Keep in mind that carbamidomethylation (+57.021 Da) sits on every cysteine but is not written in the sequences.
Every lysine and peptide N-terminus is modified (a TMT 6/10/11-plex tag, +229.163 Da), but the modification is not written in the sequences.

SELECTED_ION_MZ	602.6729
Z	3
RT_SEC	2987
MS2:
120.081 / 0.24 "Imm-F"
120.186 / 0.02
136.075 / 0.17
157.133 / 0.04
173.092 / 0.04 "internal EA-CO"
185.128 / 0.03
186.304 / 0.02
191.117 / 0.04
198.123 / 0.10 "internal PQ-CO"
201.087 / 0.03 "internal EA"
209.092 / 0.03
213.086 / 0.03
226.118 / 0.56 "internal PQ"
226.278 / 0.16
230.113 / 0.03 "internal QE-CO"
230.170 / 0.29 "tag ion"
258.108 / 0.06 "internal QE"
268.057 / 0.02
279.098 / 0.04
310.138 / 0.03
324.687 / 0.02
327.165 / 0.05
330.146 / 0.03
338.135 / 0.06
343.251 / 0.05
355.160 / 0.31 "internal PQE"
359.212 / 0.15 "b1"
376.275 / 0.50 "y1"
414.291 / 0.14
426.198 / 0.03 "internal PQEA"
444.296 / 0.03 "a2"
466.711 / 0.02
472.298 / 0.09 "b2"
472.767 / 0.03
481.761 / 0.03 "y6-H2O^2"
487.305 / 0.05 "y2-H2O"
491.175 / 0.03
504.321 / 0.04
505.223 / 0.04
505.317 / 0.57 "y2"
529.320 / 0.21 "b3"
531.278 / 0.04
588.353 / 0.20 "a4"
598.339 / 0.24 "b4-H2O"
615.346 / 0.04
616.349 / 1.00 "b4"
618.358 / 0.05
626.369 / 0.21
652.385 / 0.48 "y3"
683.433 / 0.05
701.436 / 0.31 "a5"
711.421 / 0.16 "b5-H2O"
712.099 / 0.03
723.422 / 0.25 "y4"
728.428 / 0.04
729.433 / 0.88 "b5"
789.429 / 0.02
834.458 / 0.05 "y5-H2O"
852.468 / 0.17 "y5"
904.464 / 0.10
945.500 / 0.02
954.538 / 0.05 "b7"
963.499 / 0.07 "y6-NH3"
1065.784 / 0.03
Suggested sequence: ELGSLPQEAFEK
Probability correct: 99%
Mods: only the fixed ones
Chemical formula: C76[13C]8H134N16[15N]2O25
Theoretical neutral mass: 1804.9977 Da
Mass error: -0.4 ppm
Share of listed intensity explained: 80%
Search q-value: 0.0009
Protein match: Structural maintenance of chromosomes protein 3 (SMC3, Q9UQE7)
Location: 945-956
Protein's organism: Homo sapiens
Precursor neutral mass: 1804.997 Da
Order not shown by the fragments: P6-Q7

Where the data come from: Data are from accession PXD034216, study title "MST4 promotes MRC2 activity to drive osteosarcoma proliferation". The biological material was derived from Homo sapiens. For digestion, trypsin was used. Fragmentation by HCD; spectra measured on Orbitrap Fusion.